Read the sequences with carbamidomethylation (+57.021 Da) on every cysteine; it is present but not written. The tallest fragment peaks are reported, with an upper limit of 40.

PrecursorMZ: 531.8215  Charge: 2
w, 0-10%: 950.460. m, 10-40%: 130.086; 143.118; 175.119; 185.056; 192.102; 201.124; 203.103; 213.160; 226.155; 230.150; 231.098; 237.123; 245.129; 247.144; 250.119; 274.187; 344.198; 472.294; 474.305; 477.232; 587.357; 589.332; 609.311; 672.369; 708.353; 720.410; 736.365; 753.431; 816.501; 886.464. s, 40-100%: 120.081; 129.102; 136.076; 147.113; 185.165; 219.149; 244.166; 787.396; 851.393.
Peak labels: 120.081 (imm. F) | 129.102 (y1-H2O) | 130.086 (y1-NH3) | 147.113 (y1) | 219.149 (a2) | 226.155 (y2-H2O) | 244.166 (y2) | 247.144 (b2) | 344.198 (int. PFV) | 472.294 (y4-H2O) | 587.357 (y5) | 720.410 (b6) | 816.501 (y7)
Potential peptides: {"VFTKPFVPK": 0.99}
Modified residues: none
Theoretical neutral mass: 1061.6274 Da
Intensity explained: 44%
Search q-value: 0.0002
Order not fixed by the main ion series: V1-F2, T3-K4, P5-F6
Apparently also in the isolation window: LVDM[+15.9949]DLSVR/2 at m/z 532.28, with 175.119 (y1) | 213.160 (b2) | 274.187 (y2) | 474.305 (y4) | 589.332 (y5) | 736.365 (y6) | 851.393 (y7) | 950.460 (y8)

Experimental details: The protease used was trypsin. Tandem mass spectra were obtained on Q Exactive HF by means of HCD fragmentation.